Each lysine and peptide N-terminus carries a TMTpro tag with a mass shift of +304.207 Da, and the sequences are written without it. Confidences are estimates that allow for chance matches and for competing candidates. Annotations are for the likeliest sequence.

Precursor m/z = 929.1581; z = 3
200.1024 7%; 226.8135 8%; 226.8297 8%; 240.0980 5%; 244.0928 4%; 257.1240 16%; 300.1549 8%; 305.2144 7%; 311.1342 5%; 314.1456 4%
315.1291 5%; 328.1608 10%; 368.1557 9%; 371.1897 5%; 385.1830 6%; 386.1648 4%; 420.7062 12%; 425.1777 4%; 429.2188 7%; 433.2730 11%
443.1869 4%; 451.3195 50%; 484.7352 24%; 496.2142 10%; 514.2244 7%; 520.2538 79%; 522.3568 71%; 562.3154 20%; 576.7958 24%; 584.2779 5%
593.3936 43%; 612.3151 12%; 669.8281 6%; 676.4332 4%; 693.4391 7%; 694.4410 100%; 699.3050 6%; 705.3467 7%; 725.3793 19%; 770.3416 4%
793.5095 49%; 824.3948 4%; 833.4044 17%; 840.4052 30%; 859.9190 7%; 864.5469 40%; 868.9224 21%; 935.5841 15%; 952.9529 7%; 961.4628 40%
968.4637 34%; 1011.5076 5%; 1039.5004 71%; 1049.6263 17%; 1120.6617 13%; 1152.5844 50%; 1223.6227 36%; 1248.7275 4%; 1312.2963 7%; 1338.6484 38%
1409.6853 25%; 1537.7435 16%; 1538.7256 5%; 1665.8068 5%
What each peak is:
m/z 451.3195: y1 +K
m/z 522.3568: y2 +A
m/z 593.3936: y3 +A
m/z 694.4410: y4 +T
m/z 793.5095: y5 +V
m/z 864.5469: y6 +A
m/z 935.5841: y7 +A
m/z 1049.6263: y8 +N
m/z 1120.6617: y9 +A
m/z 1248.7275: y10 +Q
m/z 433.2730: b1 +Q
m/z 562.3154: b2 +E
m/z 725.3793: b3 +Y
m/z 840.4052: b4 +D
m/z 968.4637: b5 +Q
m/z 1039.5004: b6 +A
m/z 1152.5844: b7 +L
m/z 1223.6227: b8 +A
m/z 1338.6484: b9 +D
m/z 1409.6853: b10 +A
m/z 1537.7435: b11 +Q
m/z 1665.8068: b12 +Q
m/z 676.4332: y4-H2O
m/z 1011.5076: a6
m/z 200.1024: int(QA)
m/z 244.0928: int(DQ)
m/z 257.1240: int(QQ)
m/z 300.1549: int(LAD)
m/z 314.1456: int(QAN)
m/z 315.1291: int(DQA)
m/z 328.1608: int(AQQ)
m/z 371.1897: int(ALAD)
m/z 385.1830: int(QANA)
m/z 386.1648: int(ADAQ)
m/z 443.1869: int(DAQQ)
m/z 305.2144: intact tag
Sequence: QEYDQALADAQQANAAVTAAK
Confidence: 99%
Chemical formula: C107[13C]14H195N29[15N]4O41
Monoisotopic mass: 2784.4539 Da
Share of listed intensity explained: 70%
Cleavages seen: 20 of 20
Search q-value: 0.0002

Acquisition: Cleavage enzyme: trypsin. Mass spectrometer: Orbitrap Fusion Lumos.